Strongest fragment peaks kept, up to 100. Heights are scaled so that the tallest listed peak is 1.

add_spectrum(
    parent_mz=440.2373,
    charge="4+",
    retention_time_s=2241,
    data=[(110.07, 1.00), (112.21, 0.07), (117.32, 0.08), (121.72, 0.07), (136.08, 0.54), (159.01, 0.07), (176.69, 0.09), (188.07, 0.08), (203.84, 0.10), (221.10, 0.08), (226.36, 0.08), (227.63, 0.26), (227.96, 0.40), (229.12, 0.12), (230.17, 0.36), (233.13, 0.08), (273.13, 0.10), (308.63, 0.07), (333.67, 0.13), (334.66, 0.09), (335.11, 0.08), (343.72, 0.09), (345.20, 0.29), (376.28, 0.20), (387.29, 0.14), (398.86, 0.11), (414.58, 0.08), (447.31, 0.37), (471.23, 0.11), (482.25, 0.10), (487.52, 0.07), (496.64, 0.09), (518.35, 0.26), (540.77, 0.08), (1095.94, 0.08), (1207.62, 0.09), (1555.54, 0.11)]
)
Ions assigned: 376.28 y1; 447.31 y2; 518.35 y3; 345.20 b1; 482.25 b2; 229.12 internal-EV; 110.07 immonium H; 136.08 immonium Y; 230.17 cleaved tag
What it could be:
* (tmt)-DHTEVEYHAAK(tmt), probability 0.98
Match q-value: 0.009; Residues the ladder does not order: T3-H8

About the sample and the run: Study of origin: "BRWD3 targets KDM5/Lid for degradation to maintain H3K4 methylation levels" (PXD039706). Taxonomy: Drosophila melanogaster. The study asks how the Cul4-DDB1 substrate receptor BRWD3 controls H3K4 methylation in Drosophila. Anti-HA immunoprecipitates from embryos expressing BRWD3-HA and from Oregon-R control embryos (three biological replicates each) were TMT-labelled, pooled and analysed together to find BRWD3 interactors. Sample conditions: material: embryos; time: 18-24 h after egg laying; extract: anti-HA immunoprecipitation; mixed conditions: BRWD3-HA IP and Oregon-R control IP, 3 replicates each. Protein cleavage by trypsin. Run on Orbitrap Fusion, fragmented with HCD.